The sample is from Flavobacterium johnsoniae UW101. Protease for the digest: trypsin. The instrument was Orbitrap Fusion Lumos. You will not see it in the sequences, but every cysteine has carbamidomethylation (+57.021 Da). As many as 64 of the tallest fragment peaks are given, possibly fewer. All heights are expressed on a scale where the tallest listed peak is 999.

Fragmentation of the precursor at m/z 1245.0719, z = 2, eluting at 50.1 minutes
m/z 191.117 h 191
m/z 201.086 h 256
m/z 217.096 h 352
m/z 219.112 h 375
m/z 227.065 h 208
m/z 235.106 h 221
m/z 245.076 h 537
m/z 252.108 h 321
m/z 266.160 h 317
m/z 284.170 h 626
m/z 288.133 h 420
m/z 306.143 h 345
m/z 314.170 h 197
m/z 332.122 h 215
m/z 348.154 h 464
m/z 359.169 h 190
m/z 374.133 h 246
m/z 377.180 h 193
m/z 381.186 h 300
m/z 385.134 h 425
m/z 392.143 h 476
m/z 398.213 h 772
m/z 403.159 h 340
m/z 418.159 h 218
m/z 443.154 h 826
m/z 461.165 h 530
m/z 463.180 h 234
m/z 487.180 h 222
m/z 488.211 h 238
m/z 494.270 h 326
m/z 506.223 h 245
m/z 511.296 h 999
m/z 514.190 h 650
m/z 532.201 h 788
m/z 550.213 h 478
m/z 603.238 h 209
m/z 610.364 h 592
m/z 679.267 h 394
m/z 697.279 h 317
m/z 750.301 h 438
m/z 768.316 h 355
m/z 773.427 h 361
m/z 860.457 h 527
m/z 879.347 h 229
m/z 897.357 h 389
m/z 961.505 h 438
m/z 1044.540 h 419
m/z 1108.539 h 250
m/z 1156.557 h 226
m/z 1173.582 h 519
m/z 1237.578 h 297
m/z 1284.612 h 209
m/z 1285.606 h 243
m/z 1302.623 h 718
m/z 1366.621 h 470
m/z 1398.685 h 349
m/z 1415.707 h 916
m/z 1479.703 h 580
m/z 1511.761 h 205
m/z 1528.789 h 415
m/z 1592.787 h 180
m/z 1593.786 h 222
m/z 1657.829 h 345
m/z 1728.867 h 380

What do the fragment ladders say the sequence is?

The precursor appears at m/z 1245.0719 with charge 2+; its neutral mass is 2488.129 Da.

y ladder, starting at 19.018 for water plus a proton, read from the C-terminus:
y2 284.170: +265.152 = a mass that would fit H + K
y3 398.213: +114.043 = N
y4 511.296: +113.083 = L/I
y5 610.364: +99.068 = V
y6 773.427: +163.063 = Y
y7 860.457: +87.030 = S
y8 961.505: +101.048 = T
y9 1108.539: +147.034 = M(+15.99)
y10 1237.578: +129.039 = E
y11 1366.621: +129.043 = E
y12 1479.703: +113.082 = L/I
y13 1592.787: +113.084 = L/I
Whole peptide (MH+) minus the last y ion: 896.35 = a gap of unknown composition

We read the b series from the N-terminus, starting from a proton (1.007):
b2 245.076: +244.069 = a mass that would fit D + E, or M(+15.99) + P
b3 392.143: +147.067 = F
b5 550.213: +158.070 = a mass that would fit A + S, or G + T
b6 697.279: +147.066 = F
b7 768.316: +71.037 = A
b8 897.357: +129.041 = E

Sequence with mass gaps: (244.069 Da)F(158.070 Da)FAELLEEM[+15.9949]TSYVLN(265.152 Da). Any L could be I.

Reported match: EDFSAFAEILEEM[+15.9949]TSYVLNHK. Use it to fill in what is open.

ED weighs 244.070, for the gap of 244.069.
SA weighs 158.069, for the gap of 158.070.
HK weighs 265.154, for the gap of 265.152.
The peptide's calculated mass is 2488.147 Da.

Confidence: firm, 99%
Peak assignments:
511.296 y4
1415.707 y12-CH4SO
532.201 b5-H2O
398.213 y3
1302.623 y11-CH4SO
284.170 y2
610.364 y5
1479.703 y12
245.076 b2
461.165 b4-H2O
860.457 y7
1173.582 y10-CH4SO
550.213 b5
392.143 b3
1366.621 y11
348.154 internal FAE
961.505 y8
750.301 b7-H2O
288.133 internal FSA-H2O
1044.540 y9-CH4SO
1528.789 y13-CH4SO
679.267 b6-H2O
897.357 b8
1728.867 y15-CH4SO
219.112 internal AF
773.427 y6
768.316 b7
217.096 internal FS-H2O
306.143 internal FSA
1657.829 y14-CH4SO
494.270 y4-NH3
252.108 internal NH
697.279 b6
266.160 y2-H2O
381.186 y3-NH3
1237.578 y10
201.086 internal AE
1108.539 y9
374.133 b3-H2O
879.347 b8-H2O
1593.786 y13 13C
235.106 internal FS
227.065 b2-H2O
314.170 internal AEI
377.180 internal SAFA
191.117 internal AF-CO
1592.787 y13